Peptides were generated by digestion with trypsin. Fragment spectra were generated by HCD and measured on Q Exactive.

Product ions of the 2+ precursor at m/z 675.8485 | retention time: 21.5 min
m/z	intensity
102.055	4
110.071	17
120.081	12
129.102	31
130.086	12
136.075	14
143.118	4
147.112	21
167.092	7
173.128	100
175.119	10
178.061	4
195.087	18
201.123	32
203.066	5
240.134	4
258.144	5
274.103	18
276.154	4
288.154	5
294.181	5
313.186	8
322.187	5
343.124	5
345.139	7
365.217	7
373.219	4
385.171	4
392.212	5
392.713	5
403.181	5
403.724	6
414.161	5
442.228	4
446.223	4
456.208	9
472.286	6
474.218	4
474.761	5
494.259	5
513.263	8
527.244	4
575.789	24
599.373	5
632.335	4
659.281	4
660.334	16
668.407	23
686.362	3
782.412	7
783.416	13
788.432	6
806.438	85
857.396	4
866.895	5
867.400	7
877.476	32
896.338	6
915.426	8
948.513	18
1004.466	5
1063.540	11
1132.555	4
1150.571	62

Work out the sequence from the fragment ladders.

Precursor m/z = 675.8485, charge = 2+, neutral mass = 1349.682 Da.

Reading from the C-terminal end, the y series starts at water plus a proton (19.018):
y1 147.112: +128.094 = K
y2 294.181: +147.069 = F
y3 365.217: +71.036 = A
y4 494.259: +129.042 = E
y? 806.438: +312.179 = a stretch of undetermined residues
y? 877.476: +71.038 = A
y? 948.513: +71.037 = A
y? 1063.540: +115.027 = a gap consistent with D
y? 1150.571: +87.031 = S
Gap from the last y ion to MH+: 200.12 = maybe L/I + S, or T + V; order not shown

The b ions, taken from the N-terminus, build up from a proton (1.007):
b2 201.123: +200.116 = maybe L/I + S, or T + V; order not shown
b3 288.154: +87.031 = S
b4 403.181: +115.027 = a gap consistent with D
b5 474.218: +71.037 = A

Sequence with mass gaps: [gap 200.116]S[gap 115.027]AA[gap 312.179]EAFK.

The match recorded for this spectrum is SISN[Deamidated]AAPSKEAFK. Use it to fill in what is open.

200.116 Da is SI, whose residues add up to 200.116.
115.027 Da is N[Deamidated], whose residues add up to 115.027.
312.179 Da is PSK, whose residues add up to 312.180.
Peptide mass: 1349.683 Da (calculated).

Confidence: high, 99%
Peak assignments:
* 147.112 = y1 +K
* 294.181 = y2 +F
* 365.217 = y3 +A
* 494.259 = y4 +E
* 806.438 = y7 +PSK
* 403.724 = y7^2+
* 877.476 = y8 +A
* 948.513 = y9 +A
* 474.761 = y9^2+
* 1063.540 = y10 +N[Deamidated]
* 1150.571 = y11 +S
* 575.789 = y11^2+
* 632.335 = y12^2+ +I
* 201.123 = b2 +SI
* 288.154 = b3 +S
* 403.181 = b4 +N[Deamidated]
* 474.218 = b5 +A
* 129.102 = y1-H2O
* 130.086 = y1-NH3
* 788.432 = y7-H2O
* 1132.555 = y11-H2O
* 385.171 = b4-H2O
* 456.208 = b5-H2O
* 527.244 = b6-H2O
* 173.128 = a2
* 446.223 = a5
* 203.066 = internal SN[Deamidated]
* 240.134 = internal AAP
* 258.144 = internal KE
* 274.103 = internal SN[Deamidated]A
* 313.186 = internal PSK
* 345.139 = internal SN[Deamidated]AA
* 442.228 = internal PSKE
* 513.263 = internal PSKEA
* 660.334 = internal PSKEAF
* 102.055 = E immonium
* 120.081 = F immonium